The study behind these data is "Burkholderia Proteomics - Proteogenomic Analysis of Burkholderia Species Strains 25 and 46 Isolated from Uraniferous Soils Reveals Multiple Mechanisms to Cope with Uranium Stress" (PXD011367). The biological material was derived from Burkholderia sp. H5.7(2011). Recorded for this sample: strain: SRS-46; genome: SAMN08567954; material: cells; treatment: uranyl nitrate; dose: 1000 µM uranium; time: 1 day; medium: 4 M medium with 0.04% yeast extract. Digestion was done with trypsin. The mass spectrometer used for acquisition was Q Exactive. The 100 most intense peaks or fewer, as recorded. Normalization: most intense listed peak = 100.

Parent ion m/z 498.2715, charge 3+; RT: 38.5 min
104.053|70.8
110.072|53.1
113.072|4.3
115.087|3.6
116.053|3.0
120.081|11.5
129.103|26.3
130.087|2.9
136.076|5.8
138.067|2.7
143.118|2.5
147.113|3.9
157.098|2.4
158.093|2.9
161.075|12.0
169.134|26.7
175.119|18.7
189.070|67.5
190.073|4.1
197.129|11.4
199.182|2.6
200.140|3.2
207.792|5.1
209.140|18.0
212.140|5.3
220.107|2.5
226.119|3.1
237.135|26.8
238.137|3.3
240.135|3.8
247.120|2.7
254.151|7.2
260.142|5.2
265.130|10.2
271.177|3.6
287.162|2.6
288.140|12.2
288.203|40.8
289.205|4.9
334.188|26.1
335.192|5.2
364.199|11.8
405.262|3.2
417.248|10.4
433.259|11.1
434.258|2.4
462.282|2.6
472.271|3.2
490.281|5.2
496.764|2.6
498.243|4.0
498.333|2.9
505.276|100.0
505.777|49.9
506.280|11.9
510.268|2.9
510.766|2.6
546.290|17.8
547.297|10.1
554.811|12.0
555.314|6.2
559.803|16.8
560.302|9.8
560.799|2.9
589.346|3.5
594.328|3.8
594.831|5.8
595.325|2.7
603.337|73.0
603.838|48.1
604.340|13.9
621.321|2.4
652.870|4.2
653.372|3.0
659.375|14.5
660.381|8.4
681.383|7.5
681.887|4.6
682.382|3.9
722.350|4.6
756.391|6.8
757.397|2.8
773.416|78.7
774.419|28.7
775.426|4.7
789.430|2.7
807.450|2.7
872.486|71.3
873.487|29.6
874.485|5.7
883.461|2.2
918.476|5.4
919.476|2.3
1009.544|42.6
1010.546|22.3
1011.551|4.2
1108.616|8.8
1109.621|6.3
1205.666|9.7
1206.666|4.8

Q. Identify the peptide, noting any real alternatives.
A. MGVPVHVNIEEIR
Certainty: very high, 99%

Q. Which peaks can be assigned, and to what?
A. 175.119 is y1 | 288.203 is y2 | 417.248 is y3 | 546.290 is y4 | 659.375 is y5 | 773.416 is y6 | 872.486 is y7 | 1009.544 is y8 | 505.276 is y8++ | 1108.616 is y9 | 554.811 is y9++ | 1205.666 is y10 | 603.337 is y10++ | 652.870 is y11++ | 681.383 is y12++ | 189.070 is b2 | 288.140 is b3 | 621.321 is b6 | 158.093 is y1-NH3 | 271.177 is y2-NH3 | 756.391 is y6-NH3 | 594.328 is y10-H2O++ | 161.075 is a2 | 260.142 is a3 | 129.103 is internal-GV-CO | 157.098 is internal-GV | 169.134 is internal-VP-CO | 197.129 is internal-VP | 209.140 is internal-VH-CO | 237.135 is internal-VH | 254.151 is internal-GVP | 334.188 is internal-PVH | 433.259 is internal-VPVH | 547.297 is internal-PVHVN | 660.381 is internal-PVHVNI | 104.053 is imm(M) | 110.072 is imm(H) | 190.073 is b2 isotope | 238.137 is internal-VH isotope | 289.205 is y2 isotope | 335.192 is internal-PVH isotope | 434.258 is internal-VPVH isotope | 505.777 is y8++ isotope | 506.280 is y8++ 2nd isotope | 555.314 is y9++ isotope | 603.838 is y10++ isotope | 604.340 is y10++ 2nd isotope | 653.372 is y11++ isotope | 681.887 is y12++ isotope | 682.382 is y12++ 2nd isotope | 757.397 is y6-NH3 isotope | 774.419 is y6 isotope | 775.426 is y6 2nd isotope | 873.487 is y7 isotope | 874.485 is y7 2nd isotope | 1010.546 is y8 isotope | 1011.551 is y8 2nd isotope | 1109.621 is y9 isotope | 1206.666 is y10 isotope

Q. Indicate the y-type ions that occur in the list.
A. y1, y2, y3, y4, y5, y6, y7, y8, y9, y10, y11 and y12.